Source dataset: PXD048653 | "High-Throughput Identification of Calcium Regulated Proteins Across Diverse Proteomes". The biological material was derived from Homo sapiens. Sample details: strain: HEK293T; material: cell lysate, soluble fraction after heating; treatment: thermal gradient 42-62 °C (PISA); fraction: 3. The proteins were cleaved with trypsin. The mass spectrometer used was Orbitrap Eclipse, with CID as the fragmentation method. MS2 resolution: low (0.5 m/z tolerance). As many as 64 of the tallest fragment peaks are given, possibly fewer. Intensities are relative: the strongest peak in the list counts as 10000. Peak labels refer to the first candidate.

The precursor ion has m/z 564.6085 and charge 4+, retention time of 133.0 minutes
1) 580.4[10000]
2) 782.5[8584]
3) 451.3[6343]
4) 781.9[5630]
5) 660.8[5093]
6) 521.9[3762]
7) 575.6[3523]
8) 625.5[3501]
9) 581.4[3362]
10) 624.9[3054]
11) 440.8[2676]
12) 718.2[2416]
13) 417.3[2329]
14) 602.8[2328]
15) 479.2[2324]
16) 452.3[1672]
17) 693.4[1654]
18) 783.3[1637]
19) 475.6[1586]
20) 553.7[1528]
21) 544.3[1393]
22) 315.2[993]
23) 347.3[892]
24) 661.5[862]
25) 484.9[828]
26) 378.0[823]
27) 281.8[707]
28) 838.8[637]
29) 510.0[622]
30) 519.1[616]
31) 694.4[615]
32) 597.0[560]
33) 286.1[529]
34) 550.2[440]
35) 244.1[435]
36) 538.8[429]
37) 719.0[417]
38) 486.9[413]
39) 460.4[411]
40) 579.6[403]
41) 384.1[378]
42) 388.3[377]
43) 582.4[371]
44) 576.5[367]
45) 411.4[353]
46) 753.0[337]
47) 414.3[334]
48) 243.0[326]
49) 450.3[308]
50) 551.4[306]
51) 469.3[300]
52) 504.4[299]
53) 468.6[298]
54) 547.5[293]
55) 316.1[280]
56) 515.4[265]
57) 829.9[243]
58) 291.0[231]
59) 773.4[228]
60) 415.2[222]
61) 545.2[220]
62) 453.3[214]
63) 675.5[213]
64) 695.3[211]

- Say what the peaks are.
  y1 +K[TMTpro]: 451.3
y2 +E: 580.4
y3 +L: 693.4
y3^2+: 347.3
y6^2+ +ADQ: 504.4
y7^2+ +V: 553.7
b3^2+ +[TMTpro]-K[TMTpro]LV: 475.6
b5^2+ +SI: 575.6
b6^2+ +V: 624.9
b7^2+ +A: 660.8
b8^2+ +D: 718.2
b9^2+ +Q: 781.9
y3-H2O: 675.5
y1 isotope: 452.3
y2 isotope: 581.4
y3 isotope: 694.4

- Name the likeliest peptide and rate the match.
  [TMTpro]-K[TMTpro]LVSIVADQLEK[TMTpro]
P(correct): 99%

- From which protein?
  UDP-N-acetylglucosamine--peptide N-acetylglucosaminyltransferase 110 kDa subunit (OGT, O15294), residues 488 to 499.

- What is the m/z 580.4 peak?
  The ion y2 gives the peak at m/z 580.4; it corresponds to the last 2 residues (EK), charge 1+.

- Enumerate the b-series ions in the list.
  b3, b5, b6, b7, b8 and b9.

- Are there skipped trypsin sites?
  Cleavage did not occur after K1; the total is 1.